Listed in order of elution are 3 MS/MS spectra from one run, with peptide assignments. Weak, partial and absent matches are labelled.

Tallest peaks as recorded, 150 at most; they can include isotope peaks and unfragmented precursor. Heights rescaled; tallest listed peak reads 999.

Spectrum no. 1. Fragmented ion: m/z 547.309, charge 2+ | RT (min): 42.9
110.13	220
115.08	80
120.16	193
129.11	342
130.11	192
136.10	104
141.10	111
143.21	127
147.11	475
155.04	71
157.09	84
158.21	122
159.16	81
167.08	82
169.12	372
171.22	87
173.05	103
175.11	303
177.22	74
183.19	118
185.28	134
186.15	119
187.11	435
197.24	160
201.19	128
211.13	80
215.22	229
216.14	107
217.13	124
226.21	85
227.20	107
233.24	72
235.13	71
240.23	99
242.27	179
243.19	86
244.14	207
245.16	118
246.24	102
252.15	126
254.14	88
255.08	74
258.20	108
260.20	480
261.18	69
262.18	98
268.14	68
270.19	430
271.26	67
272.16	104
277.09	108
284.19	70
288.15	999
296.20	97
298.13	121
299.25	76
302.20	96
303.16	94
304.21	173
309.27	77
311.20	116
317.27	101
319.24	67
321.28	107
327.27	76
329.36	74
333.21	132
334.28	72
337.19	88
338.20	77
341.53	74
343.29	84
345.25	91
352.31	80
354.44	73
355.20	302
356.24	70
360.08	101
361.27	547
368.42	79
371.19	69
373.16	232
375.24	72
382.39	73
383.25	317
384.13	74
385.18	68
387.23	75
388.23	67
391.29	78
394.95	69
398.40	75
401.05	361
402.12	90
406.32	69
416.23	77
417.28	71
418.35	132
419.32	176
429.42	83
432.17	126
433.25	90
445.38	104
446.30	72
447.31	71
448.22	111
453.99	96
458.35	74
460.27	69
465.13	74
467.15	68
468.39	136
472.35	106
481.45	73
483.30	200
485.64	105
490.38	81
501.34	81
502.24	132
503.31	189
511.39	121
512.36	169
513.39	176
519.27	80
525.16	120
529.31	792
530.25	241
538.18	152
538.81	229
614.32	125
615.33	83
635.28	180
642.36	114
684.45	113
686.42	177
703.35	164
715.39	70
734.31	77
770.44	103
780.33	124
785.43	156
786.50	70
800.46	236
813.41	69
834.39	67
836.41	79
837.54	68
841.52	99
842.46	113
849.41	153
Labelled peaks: none made
Peptide call: no peptide assigned

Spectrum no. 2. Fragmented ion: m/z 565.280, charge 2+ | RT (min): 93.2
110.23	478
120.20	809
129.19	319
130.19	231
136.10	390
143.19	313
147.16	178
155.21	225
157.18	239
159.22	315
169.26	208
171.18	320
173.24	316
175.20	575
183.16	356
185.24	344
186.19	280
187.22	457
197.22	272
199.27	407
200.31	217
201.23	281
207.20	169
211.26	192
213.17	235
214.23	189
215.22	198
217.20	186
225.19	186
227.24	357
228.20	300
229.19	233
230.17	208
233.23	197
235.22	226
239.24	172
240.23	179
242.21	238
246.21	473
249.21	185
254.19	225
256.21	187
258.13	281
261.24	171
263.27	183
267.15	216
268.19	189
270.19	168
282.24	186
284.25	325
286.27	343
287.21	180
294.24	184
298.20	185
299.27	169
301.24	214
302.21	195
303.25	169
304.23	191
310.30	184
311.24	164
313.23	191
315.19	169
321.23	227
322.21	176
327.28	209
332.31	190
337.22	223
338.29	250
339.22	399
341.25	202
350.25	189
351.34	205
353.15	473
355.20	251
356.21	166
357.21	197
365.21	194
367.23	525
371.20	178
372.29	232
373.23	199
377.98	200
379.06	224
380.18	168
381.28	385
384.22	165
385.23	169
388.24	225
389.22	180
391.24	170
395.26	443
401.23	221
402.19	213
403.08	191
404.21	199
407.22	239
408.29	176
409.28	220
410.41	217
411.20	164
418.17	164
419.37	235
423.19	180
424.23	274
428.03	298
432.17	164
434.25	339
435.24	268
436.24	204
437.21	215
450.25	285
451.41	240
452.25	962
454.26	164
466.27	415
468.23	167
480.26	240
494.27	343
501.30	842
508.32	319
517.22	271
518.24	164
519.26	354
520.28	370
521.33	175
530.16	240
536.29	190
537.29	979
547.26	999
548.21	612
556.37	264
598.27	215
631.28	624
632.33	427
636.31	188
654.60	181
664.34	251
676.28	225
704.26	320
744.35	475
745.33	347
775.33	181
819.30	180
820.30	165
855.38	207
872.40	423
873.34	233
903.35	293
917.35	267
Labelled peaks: none made
Peptide call: no reliable match

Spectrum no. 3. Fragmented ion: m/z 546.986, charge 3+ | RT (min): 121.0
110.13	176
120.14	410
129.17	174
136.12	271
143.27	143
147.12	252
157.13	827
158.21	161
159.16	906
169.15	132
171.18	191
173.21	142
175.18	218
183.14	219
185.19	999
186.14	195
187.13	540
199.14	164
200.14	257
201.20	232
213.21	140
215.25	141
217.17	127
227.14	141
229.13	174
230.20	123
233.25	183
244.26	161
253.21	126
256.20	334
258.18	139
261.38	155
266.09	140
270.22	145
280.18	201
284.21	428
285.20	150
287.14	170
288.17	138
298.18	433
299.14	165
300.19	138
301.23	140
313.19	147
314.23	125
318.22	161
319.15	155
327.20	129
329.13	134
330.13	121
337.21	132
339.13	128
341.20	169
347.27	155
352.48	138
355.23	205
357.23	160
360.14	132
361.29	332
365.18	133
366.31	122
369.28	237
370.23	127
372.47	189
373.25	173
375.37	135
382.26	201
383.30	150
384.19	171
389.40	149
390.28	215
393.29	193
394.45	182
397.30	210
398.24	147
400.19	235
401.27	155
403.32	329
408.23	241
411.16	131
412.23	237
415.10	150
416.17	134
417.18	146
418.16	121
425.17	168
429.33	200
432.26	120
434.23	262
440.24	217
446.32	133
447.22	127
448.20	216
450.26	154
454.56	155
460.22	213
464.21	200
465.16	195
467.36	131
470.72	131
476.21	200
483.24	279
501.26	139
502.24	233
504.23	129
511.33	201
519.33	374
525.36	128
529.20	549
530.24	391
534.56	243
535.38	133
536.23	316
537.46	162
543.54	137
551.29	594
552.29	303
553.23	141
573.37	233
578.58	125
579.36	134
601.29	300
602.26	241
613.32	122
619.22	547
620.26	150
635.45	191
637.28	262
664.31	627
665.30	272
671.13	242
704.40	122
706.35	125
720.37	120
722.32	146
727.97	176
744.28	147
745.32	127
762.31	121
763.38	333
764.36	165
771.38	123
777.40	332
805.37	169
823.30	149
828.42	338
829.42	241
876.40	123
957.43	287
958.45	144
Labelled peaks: none made
Peptide call: unknown

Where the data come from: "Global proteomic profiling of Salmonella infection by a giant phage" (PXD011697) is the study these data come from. The sample was prepared from Salmonella phage SPN3US. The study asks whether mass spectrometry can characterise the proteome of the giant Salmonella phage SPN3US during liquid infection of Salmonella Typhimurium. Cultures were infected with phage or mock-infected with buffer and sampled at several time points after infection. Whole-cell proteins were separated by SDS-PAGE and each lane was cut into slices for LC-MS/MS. Sample conditions: material: cells; medium: M9CA medium with glucose. The proteins had been digested by trypsin. MS instrument: Orbitrap Fusion Lumos. Fragments were measured at unit resolution, so match them within 0.5 m/z.